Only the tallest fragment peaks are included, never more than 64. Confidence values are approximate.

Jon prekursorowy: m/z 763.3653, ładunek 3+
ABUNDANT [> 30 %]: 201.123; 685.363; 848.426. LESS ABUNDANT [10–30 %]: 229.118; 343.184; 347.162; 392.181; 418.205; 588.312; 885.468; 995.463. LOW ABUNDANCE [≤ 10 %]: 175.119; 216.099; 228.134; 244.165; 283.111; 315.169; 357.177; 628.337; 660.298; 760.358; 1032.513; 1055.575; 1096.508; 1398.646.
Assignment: DLYANTVLSGGTTM[Oxidation]YPGIAD[Carbamidomethyl]R
Probability correct: 75%
Measured neutral mass: 2287.074 Da
Fragment annotation: 685.363 y6, 201.123 a2, 848.426 y7, 343.184 y6²⁺, 418.205 y3, 229.118 b2, 392.181 b3, 588.312 y5, 995.463 y8, 1096.508 y9, 175.119 y1, 660.298 b6-H2O, 760.358 b7-NH3, 1032.513 y9-CH4SO, 315.169 internal NTV, 357.177 internal IAD[Carbamidomethyl], 216.099 internal NT

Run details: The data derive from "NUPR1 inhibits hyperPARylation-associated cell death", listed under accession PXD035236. Derived from Homo sapiens. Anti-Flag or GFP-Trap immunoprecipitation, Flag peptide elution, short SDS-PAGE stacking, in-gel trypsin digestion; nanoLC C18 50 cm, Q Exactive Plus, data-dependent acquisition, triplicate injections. Sample conditions: strain: MiaPaCa-2; material: cell lysate immunoprecipitate; genotype: Flag-NUPR1 overexpression; treatment: control (complete DMEM); time: 24 h; extract: anti-Flag immunoprecipitation. Cleaved with trypsin. Fragmentation by HCD; spectra measured on Q Exactive Plus.